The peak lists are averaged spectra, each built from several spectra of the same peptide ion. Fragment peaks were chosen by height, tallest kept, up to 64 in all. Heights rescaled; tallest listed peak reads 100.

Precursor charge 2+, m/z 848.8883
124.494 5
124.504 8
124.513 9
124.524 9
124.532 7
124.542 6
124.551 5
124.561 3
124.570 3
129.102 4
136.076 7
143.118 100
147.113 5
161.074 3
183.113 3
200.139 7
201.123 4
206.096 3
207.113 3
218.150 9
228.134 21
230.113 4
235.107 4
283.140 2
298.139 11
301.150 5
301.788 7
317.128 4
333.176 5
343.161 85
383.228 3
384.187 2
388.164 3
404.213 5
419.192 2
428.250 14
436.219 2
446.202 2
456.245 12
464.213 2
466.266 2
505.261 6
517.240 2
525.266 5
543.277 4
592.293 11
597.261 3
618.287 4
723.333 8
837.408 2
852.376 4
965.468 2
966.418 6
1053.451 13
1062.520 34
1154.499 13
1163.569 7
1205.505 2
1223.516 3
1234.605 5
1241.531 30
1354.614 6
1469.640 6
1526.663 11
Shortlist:
* [Carbamidomethyl]-IGDISTSNEMSTADAK, probability 0.99
Modified residues: carbamidomethylation on the N-terminus
Explained intensity: 67%
Taxon: Escherichia coli
Order not fixed by the main ion series: none
Fragment ions:
a1	143.118
b3	343.161
y12	1241.531
b2	228.134
a4	428.250
y11	1154.499
y10	1053.451
b4	456.245
y15	1526.663
y6	592.293
y2	218.150
y7	723.333
a2	200.139
y5	505.261
y9	966.418
y13	1354.614
y14	1469.640
b5-H2O	525.266
y3	333.176
y4	404.213
y1	147.113
y2-NH3	201.123
y8	852.376
b5	543.277
y1-H2O	129.102
y12-H2O	1223.516

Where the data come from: Organism of origin: Escherichia coli. Fragmentation mode: HCD.